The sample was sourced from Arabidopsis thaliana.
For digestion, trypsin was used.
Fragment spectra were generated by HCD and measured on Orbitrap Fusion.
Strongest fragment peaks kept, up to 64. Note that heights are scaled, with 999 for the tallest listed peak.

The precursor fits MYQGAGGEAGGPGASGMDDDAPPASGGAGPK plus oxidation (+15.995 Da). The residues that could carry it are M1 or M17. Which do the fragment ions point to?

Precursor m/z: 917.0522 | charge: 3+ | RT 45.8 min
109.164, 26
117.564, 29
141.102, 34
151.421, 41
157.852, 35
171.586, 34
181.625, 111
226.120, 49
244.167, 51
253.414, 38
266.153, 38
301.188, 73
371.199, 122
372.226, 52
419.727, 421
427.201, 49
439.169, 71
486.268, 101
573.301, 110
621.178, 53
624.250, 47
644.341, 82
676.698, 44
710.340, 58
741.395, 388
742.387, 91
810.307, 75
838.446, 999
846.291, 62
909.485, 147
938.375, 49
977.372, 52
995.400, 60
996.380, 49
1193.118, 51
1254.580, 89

ion(s): b3 at 439.169, b8 at 810.307 and b11 at 995.400 | fits: M1 | does not fit: M17. The modification lies on M1, hence M(+15.99)YQGAGGEAGGPGASGMDDDAPPASGGAGPK.

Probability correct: 99%
Fragment matches: [(838.446, "y10"), (419.727, "y10^2"), (741.395, "y9"), (909.485, "y11"), (371.199, "y9^2"), (573.301, "y7"), (486.268, "y6"), (1254.580, "y14"), (644.341, "y8"), (810.307, "b8"), (301.188, "y3"), (439.169, "b3"), (995.400, "b11"), (372.226, "y4"), (977.372, "b11-18"), (244.167, "y2"), (226.120, "int(PGA)"), (938.375, "b10"), (624.250, "b6"), (266.153, "int(APP)")]